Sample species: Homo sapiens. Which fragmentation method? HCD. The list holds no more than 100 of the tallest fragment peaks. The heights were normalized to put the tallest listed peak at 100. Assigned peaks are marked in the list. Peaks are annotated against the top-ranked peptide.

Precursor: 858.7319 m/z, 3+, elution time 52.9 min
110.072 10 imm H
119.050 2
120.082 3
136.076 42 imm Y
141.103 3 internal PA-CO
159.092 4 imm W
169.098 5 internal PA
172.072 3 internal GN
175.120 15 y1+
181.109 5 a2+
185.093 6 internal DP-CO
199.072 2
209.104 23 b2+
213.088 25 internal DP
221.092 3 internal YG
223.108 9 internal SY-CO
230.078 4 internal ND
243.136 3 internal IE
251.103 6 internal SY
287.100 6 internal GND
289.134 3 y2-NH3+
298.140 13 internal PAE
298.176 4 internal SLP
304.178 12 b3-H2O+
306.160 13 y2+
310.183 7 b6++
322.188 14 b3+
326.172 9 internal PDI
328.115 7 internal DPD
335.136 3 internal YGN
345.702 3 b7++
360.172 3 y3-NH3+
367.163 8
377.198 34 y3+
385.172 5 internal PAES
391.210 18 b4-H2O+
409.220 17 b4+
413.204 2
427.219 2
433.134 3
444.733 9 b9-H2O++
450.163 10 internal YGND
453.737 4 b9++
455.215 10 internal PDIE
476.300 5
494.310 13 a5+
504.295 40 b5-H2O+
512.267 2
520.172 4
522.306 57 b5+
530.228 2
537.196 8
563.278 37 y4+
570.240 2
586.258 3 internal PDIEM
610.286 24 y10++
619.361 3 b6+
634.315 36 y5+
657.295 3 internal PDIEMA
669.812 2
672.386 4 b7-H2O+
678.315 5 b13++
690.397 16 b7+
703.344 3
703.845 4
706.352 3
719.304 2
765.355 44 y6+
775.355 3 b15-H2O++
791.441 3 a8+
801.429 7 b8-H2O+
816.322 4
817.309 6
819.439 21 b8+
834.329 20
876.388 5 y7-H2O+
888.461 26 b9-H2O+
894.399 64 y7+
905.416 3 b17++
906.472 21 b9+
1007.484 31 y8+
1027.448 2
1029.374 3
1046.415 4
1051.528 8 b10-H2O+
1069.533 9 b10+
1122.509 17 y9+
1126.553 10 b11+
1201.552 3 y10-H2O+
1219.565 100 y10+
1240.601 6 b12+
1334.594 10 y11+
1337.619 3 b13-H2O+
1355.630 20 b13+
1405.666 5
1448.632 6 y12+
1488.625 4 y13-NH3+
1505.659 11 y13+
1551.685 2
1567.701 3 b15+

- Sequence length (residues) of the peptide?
  Residues: 23.

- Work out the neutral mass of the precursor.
  Evaluating 3 × (m/z − 1.00728) gives 2573.174 Da.

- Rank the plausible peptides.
  HALSLPAESYGNDPDIEMAWAMR
ID confidence: very high, 99%